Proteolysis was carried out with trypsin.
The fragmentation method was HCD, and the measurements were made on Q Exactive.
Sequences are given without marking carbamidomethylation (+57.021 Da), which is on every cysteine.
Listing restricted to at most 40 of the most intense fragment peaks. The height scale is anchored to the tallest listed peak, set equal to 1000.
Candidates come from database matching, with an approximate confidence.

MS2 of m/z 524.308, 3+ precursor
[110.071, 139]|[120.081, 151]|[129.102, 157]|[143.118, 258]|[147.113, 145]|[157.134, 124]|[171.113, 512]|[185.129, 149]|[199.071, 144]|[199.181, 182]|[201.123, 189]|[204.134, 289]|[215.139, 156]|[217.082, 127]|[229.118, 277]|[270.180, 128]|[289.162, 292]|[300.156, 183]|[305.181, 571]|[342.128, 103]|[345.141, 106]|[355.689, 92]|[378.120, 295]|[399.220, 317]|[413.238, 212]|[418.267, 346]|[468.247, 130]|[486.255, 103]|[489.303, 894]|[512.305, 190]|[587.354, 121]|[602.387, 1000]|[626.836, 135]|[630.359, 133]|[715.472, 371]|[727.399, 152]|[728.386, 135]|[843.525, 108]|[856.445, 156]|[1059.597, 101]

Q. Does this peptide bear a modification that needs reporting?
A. No, nothing to report.

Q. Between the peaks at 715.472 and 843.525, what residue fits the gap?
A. Gap of 128.053 observed, consistent with residue mass 128.059 for glutamine (Q).

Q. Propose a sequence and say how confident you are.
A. VAVEISEQIIALTGK
Estimated confidence: almost certain

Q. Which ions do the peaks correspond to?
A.
129.102,y1-H2O
143.118,a2
147.113,y1
157.134,internal IA-CO
171.113,b2
185.129,internal IA
199.071,internal SE-H2O
201.123,y4-NH3++
204.134,y2
215.139,internal LT
217.082,internal SE
229.118,internal VE
270.180,b3
300.156,internal AVE
305.181,y3
345.141,internal SEQ
399.220,b4
413.238,internal AVEI
418.267,y4
489.303,y5
512.305,b5
602.387,y6
715.472,y7
728.386,b7
843.525,y8
856.445,b8
1059.597,y10